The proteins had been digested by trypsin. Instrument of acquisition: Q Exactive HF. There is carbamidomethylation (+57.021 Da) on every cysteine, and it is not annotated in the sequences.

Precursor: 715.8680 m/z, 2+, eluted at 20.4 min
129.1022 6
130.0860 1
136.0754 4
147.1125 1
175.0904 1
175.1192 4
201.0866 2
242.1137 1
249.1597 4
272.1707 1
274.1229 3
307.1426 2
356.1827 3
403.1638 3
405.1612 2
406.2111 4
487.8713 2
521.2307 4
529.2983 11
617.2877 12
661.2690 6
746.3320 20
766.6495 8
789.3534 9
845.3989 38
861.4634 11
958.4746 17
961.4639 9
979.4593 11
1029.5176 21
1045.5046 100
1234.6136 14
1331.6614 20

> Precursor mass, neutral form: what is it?
1429.721 Da, obtained as 2 × (m/z − 1.00728).

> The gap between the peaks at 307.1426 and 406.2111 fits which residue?
Measured gap 99.0685 versus residue mass 99.0684: a match to valine (V).

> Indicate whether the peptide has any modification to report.
None to report.

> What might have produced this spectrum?
1. VPGSTQLQVDVCK [99%]

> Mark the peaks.
147.1125 y1, 307.1426 y2, 406.2111 y3, 1234.6136 y11, 1331.6614 y12, 129.1022 y1-H2O, 130.0860 y1-NH3